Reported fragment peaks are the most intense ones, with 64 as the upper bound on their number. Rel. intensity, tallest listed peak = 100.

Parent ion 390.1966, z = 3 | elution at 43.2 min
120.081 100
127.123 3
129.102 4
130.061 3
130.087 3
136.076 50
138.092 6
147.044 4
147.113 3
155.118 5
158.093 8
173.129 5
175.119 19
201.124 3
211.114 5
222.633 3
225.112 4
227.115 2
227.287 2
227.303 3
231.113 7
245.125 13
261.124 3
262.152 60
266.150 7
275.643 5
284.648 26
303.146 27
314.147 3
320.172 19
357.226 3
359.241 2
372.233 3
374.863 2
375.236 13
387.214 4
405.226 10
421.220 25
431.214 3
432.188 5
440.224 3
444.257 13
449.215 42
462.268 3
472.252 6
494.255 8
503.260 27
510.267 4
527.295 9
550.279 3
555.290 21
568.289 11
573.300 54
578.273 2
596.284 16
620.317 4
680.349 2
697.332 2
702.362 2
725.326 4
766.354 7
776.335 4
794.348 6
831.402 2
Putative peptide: YREFES[-18.0106]ISR, 90%
PTMs: dehydration on S6 | Calculated mass: 1167.5673 Da | Precursor neutral mass: 1167.568 Da | Stretches of unproven order: none
Annotated peaks:
120.081	Imm-F
262.152	y2
573.300	y5
136.076	Imm-Y
449.215	b3
303.146	b2-NH3
503.260	y8²⁺
421.220	a3
555.290	y5-H2O
320.172	b2
175.119	y1
596.284	b4
245.125	y2-NH3
444.257	y4
375.236	y3
568.289	a4
158.093	y1-NH3
494.255	y8-H2O²⁺
766.354	a6
794.348	b6
173.129	int(IS-CO)
432.188	b3-NH3
225.112	b3²⁺
776.335	b6-H2O
725.326	b5
357.226	y3-H2O
222.633	y4²⁺
201.124	int(IS)
697.332	a5
831.402	y7-H2O
578.273	b4-H2O
702.362	y6-H2O

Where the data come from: The sample material stems from Arabidopsis thaliana. Recorded for this sample: strain: Col-0; material: seedlings, 7-day-old; extract: streptavidin pull-down of biotinylated proteins, on-bead trypsin digest. Proteins were digested with trypsin. The fragmentation method was HCD, and the measurements were made on Orbitrap Exploris 480.